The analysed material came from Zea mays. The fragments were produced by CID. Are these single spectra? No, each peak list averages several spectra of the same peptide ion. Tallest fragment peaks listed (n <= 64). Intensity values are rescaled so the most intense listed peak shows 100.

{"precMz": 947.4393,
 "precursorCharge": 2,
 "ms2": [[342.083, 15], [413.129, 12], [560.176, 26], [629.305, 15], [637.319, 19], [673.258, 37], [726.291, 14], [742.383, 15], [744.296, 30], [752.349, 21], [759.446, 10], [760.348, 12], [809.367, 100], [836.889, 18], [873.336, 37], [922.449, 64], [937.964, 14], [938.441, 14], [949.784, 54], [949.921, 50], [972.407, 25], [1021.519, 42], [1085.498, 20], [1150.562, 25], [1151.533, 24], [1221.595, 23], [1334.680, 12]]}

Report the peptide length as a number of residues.
Length: 17 residues.

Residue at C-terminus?
Arginine (R).

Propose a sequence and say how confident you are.
EDDAELAEVLGDGYLER
Posterior probability: 99%

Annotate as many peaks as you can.
637.32 y5, 752.35 y6, 809.37 y7, 922.45 y8, 1021.52 y9, 1150.56 y10, 1221.60 y11, 1334.68 y12, 560.18 b5, 673.26 b6, 744.30 b7, 873.34 b8, 972.41 b9, 413.13 b4-18, 726.29 b7-18